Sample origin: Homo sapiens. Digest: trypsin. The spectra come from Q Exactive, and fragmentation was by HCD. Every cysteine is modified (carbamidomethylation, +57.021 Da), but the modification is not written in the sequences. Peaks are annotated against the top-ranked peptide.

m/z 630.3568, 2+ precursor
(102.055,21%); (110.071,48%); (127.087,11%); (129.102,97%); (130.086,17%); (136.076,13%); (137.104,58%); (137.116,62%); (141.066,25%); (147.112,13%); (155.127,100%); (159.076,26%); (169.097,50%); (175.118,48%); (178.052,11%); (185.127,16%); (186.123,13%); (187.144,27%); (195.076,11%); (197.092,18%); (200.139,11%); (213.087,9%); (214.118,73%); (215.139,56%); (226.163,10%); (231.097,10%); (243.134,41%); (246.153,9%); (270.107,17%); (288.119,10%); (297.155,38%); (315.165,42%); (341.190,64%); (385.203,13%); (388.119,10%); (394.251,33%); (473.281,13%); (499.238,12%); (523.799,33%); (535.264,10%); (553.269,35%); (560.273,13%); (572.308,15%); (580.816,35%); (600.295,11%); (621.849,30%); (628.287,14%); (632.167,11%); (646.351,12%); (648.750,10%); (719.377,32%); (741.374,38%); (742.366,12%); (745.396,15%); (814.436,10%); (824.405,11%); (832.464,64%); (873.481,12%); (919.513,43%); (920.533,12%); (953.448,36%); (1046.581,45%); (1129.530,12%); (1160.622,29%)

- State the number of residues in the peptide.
  11 amino acid residues.

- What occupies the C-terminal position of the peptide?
  Lysine, i.e. K.

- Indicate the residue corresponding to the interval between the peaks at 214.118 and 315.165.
  Here the gap is 101.047, a match for threonine (T) with its residue mass of 101.048.

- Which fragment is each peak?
  155.127 (y1), 341.190 (y3), 553.269 (y5), 719.377 (y6), 832.464 (y7), 473.281 (y8^2+), 1046.581 (y9), 523.799 (y9^2+), 1160.622 (y10), 580.816 (y10^2+), 214.118 (b2), 315.165 (b3), 919.513 (b8), 137.116 (y1-H2O), 535.264 (y5-H2O), 572.308 (y10-NH3^2+), 197.092 (b2-NH3), 297.155 (b3-H2O), 186.123 (a2), 621.849 (parent-NH3^2+), 187.144 (internal TL-CO), 213.087 (internal PD), 215.139 (internal TL), 270.107 (internal PDG), 102.055 (immonium E)

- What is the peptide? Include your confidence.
  VNTLIR[Label:13C(6)15N(4)]PDGEK[Label:13C(6)15N(2)]
ID confidence: 99%
Also possible: none

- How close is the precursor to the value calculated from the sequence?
  Against the calculated m/z of 630.3573, the error is -0.8 ppm.

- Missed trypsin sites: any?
  There are none.

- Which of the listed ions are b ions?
  b2, b3 and b8.

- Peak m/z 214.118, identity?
  Peak at m/z 214.118, assigned b2: the first 2 residues (VN), charge 1+.